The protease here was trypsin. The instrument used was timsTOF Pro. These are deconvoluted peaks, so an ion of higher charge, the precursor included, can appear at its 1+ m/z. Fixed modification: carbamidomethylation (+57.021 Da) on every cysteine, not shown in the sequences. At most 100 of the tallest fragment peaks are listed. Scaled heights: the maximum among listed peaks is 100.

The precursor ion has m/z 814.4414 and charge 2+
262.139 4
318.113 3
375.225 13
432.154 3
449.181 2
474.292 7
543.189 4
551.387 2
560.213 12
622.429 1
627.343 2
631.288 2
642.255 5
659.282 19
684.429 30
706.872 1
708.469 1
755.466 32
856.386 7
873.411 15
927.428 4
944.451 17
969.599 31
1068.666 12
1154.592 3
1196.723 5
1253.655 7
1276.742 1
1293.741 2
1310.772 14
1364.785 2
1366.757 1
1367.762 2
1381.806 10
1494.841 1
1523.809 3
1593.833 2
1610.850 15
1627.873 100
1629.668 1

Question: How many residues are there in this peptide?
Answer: Length: 14 residues.

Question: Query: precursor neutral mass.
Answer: In daltons, 1626.868, from (m/z − 1.00728) × 2.

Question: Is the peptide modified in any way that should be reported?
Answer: The answer is yes: hydroxyisobutyrylation on K7.

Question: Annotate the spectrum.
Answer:
262.139: y2
375.225: y3
474.292: y4
684.429: y6
755.466: y7
969.599: y8
1068.666: y9
1196.723: y10
1310.772: y11
1381.806: y12
318.113: b3
432.154: b4
560.213: b5
659.282: b6
873.411: b7
944.451: b8
1154.592: b10
1253.655: b11
1494.841: b13
1293.741: y11-NH3
1364.785: y12-NH3
543.189: b5-NH3
642.255: b6-NH3
856.386: b7-NH3
927.428: b8-NH3
631.288: a6
1627.873: prec

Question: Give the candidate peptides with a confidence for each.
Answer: DMANQVK[+86.0368]APLVLKD
P(correct): 0.90
Lower-ranked matches: n/a

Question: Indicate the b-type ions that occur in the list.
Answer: b3, b4, b5, b6, b7, b8, b10, b11 and b13.

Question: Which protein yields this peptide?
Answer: Parkinson disease protein 7 homolog (Park7, Q99LX0), residues 176 to 189.

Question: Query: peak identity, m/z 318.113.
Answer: The signal at m/z 318.113 corresponds to b3, namely the first 3 residues (DMA), charge 1+.